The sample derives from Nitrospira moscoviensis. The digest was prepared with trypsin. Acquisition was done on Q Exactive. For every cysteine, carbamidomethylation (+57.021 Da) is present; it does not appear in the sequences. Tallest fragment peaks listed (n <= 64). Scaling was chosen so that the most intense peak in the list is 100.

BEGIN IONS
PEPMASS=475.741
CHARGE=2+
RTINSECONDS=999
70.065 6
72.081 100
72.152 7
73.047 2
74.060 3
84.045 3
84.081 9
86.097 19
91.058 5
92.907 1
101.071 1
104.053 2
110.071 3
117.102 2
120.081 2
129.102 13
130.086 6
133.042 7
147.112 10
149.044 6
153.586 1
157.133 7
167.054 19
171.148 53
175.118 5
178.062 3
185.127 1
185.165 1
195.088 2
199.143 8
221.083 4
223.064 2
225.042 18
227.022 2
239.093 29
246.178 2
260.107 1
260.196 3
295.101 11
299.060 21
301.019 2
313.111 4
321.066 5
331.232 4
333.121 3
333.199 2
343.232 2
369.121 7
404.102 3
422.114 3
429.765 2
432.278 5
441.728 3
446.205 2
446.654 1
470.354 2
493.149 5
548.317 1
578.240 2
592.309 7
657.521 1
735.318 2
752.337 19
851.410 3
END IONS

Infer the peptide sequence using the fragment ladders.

Converting the precursor at m/z 475.741 (2+) to neutral mass gives 949.467 Da.

Starting from water plus a proton (19.018), the y series reads from the C-terminus:
y1 147.112: +128.094 = K
y2 260.196: +113.084 = L/I
y3 331.232: +71.036 = A
y4 432.278: +101.046 = T
y5 592.309: +160.031 = C(+57.02)
y6 752.337: +160.028 = C(+57.02)
y7 851.410: +99.073 = V
Last y ion to MH+: 99.06 = V

Match: VVCCTALK, calculated mass 949.473 Da. Note that the steps do not separate L from I.

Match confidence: 99%
Identified fragments: 72.081 [V immonium], 171.148 [a2], 752.337 [y6], 86.097 [L/I immonium], 129.102 [y1-H2O], 147.112 [y1], 84.081 [K-NH3 immonium], 199.143 [b2], 133.042 [C(cam) immonium], 157.133 [int. AL-CO], 592.309 [y5], 130.086 [y1-NH3], 432.278 [y4], 493.149 [int. CCTA], 321.066 [int. CC], 331.232 [y3], 422.114 [int. CCT], 333.121 [int. CTA], 851.410 [y7], 260.196 [y2], 404.102 [int. CCT-H2O], 74.060 [T immonium], 735.318 [y6-NH3], 446.205 [int. CTAL], 185.127 [int. AL]